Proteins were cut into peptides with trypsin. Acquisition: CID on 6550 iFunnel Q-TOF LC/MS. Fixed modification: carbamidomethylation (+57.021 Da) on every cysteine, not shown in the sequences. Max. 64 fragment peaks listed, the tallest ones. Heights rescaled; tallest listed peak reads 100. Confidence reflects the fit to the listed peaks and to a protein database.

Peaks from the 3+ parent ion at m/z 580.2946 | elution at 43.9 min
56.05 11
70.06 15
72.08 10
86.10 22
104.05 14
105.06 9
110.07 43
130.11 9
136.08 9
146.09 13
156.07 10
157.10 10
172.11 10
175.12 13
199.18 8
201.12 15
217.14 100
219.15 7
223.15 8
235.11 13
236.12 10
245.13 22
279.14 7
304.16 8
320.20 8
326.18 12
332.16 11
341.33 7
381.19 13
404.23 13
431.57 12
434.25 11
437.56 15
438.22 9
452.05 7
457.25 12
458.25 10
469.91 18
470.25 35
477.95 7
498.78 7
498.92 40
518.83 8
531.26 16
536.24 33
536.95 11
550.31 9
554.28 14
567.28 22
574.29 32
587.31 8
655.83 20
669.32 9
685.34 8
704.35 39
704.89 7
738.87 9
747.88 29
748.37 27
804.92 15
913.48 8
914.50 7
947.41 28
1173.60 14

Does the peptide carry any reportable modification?
No, none.

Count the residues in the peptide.
The peptide is 16 residues long.

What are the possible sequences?
MLSPHILGEGHYGTAR [secure, 99%]

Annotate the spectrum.
175.12 [y1+ +R]; 404.23 [y4+ +GTA]; 567.28 [y5+ +Y]; 704.35 [y6+ +H]; 381.19 [y7++ +G]; 1173.60 [y11+]; 587.31 [y11++]; 655.83 [y12++ +H]; 469.91 [y13+++ +P]; 747.88 [y14++ +S]; 498.92 [y14+++]; 245.13 [b2+ +ML]; 332.16 [b3+ +S]; 738.87 [y14-H2O++]; 217.14 [a2+]; 574.29 [precursor-H2O+++]; 201.12 [LS internal]; 70.06 [imm. P]; 86.10 [imm. L/I]; 104.05 [imm. M]; 110.07 [imm. H]; 136.08 [imm. Y]